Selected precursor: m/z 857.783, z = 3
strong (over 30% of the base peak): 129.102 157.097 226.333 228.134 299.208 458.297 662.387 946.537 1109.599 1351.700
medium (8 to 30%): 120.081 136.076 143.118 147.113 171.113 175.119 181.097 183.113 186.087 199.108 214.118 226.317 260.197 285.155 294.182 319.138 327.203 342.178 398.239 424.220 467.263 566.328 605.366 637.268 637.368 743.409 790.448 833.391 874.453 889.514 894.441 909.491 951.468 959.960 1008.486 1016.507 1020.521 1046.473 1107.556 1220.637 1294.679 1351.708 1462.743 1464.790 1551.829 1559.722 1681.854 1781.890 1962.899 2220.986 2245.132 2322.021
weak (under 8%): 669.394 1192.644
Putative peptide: VGAVNADKHQSLGGQYGVQGFPTIK
Assignment confidence: 0.99
Modifications: none; Elemental formula: C114H179N33O35; Calculated monoisotopic mass: 2570.3241 Da; Protein: Protein disulfide-isomerase A6 (Pdia6, Q63081); Protein's organism: Rattus norvegicus; Neutral mass: 2570.327 Da; Order not shown by the fragments: V1-G2, N5-Q10, G14-Q15, P22-T23
Peak identities: 147.11 = y1; 260.20 = y2; 458.30 = y4; 605.37 = y5; 662.39 = y6; 790.45 = y7; 889.51 = y8; 946.54 = y9; 1109.60 = y10; 1294.68 = y12; 1351.70 = y13; 1464.79 = y14; 1551.83 = y15; 2245.13 = y21; 157.10 = b2; 228.13 = b3; 327.20 = b4; 1020.52 = b10; 1107.56 = b11; 1220.64 = b12; 1462.74 = b15; 1781.89 = b18; 294.18 = y5-H2O²⁺; 424.22 = b5-NH3; 874.45 = b9-H2O; 129.10 = a2; 299.21 = a4; 1192.64 = a12; 143.12 = int. AV-CO; 171.11 = int. AV; 181.10 = int. PT-H2O; 186.09 = int. NA; 199.11 = int. PT; 214.12 = int. VN; 285.16 = int. AVN; 342.18 = int. GAVN; 120.08 = imm F; 136.08 = imm Y

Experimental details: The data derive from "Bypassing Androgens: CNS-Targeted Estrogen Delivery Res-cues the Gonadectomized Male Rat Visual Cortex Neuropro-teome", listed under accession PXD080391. Sample from Rattus norvegicus. Visual cortex homogenized in 8 M urea, reduced, alkylated, trypsin digested, C18 cleanup; nanoLC on PepMap Neo C18 with Orbitrap Exploris 480, positive mode, DDA (90 min gradient) and DIA (60 min, variable 8 m/z windows). Recorded for this sample: strain: Brown Norway; material: visual cortex; treatment: orchiectomy. Protease: trypsin. Instrument used: Orbitrap Exploris 480.